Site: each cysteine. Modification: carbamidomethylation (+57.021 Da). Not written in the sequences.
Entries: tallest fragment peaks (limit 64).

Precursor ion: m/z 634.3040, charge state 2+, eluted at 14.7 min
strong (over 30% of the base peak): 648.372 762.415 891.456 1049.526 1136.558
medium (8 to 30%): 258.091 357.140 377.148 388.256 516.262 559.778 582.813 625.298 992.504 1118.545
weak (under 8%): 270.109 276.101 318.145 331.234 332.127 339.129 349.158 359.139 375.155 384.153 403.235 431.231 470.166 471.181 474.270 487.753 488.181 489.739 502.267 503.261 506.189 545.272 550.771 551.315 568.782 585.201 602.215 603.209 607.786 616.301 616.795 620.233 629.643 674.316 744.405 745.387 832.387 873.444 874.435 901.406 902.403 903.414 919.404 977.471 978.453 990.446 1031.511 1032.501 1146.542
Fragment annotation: 331.23: y3 | 388.26: y4 | 551.32: y5 | 648.37: y6 | 762.42: y7 | 891.46: y8 | 992.50: y9 | 1049.53: y10 | 1136.56: y11 | 568.78: y11 2+ | 276.10: b3 | 377.15: b4 | 506.19: b5 | 620.23: b6 | 745.39: y7-NH3 | 873.44: y8-H2O | 874.44: y8-NH3 | 487.75: y9-H2O 2+ | 1031.51: y10-H2O | 1032.50: y10-NH3 | 516.26: y10-H2O 2+ | 1118.55: y11-H2O | 559.78: y11-H2O 2+ | 258.09: b3-H2O | 359.14: b4-H2O | 488.18: b5-H2O | 603.21: b6-NH3 | 625.30: precursor-H2O 2+ | 318.15: int(PYG) | 431.23: int(PYGL) | 502.27: int(PYGLA)
Top hit: MSGTENPYGLAK, 99%
Modified residues: none; Molecular formula: C54H86N14O19S; Explained intensity: 80%; From protein: succinate dehydrogenase (sdhA, A0A7Y4IDG7); Location: 470-481; Taxon: Myxococcus xanthus; Precursor neutral mass: 1266.593 Da

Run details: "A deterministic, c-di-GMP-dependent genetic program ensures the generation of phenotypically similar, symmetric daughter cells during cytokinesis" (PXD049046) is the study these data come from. Species: Myxococcus xanthus. Conditions of this sample: material: cells; treatment: biotin 100 µM and cephalexin 35 µg/ml; time: 4 h; medium: 1% CTT liquid medium; extract: streptavidin enrichment of biotinylated proteins, on-bead tryptic digest. Digestion protease: trypsin. Peptides were fragmented with HCD and the spectra were recorded on Orbitrap Exploris 480.